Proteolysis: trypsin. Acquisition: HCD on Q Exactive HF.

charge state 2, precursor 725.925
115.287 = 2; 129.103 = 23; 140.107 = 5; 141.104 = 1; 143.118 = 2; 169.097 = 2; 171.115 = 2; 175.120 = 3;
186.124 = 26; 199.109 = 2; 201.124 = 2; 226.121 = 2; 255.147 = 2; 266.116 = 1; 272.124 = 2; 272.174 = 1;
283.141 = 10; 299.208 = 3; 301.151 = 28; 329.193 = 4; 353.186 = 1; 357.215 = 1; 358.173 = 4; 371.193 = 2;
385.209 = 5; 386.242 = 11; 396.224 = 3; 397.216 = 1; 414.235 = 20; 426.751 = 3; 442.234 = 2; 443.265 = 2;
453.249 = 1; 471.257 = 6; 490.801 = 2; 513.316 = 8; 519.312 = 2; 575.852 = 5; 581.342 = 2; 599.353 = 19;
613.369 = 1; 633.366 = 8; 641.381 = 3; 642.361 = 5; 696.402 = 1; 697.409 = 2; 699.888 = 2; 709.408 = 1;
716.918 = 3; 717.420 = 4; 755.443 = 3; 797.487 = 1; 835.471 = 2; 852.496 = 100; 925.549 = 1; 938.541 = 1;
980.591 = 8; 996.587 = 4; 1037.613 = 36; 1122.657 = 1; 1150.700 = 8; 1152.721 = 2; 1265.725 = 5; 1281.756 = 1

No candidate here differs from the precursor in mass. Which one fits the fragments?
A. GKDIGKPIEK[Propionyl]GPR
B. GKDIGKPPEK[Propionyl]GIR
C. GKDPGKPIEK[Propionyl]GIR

A
Matches (b and y ions) = 25 for A, 19 for B and 9 for C.

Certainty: 90%
Ions assigned: 852.50 [y7] | 1037.61 [y9] | 301.15 [b3] | 186.12 [b2] | 414.24 [b4] | 599.35 [b6] | 386.24 [a4] | 283.14 [b3-H2O] | 513.32 [y4] | 980.59 [y8] | 1150.70 [y10] | 633.37 [y11²⁺] | 471.26 [b5] | 575.85 [y10²⁺] | 1265.73 [y11] | 642.36 [y5] | 717.42 [prec-H2O²⁺ iso1] | 329.19 [y3] | 716.92 [prec-H2O²⁺] | 299.21 [int IGK] | 396.22 [b4-H2O] | 175.12 [y1] | 755.44 [y6] | 426.75 [y7²⁺] | 490.80 [y8²⁺] | 371.19 [int EK[Propionyl]G] | 443.27 [a5] | 143.12 [int IG-CO] | 169.10 [b2-NH3] | 835.47 [y7-NH3] | 171.12 [int IG] | 519.31 [y9²⁺] | 581.34 [b6-H2O] | 255.15 [y2-NH3] | 697.41 [y12²⁺] | 357.22 [int KDI] | 938.54 [b9] | 453.25 [b5-H2O] | 1122.66 [b10] | 696.40 [b7] | 353.19 [int EK[Propionyl]G-H2O] | 272.17 [y2]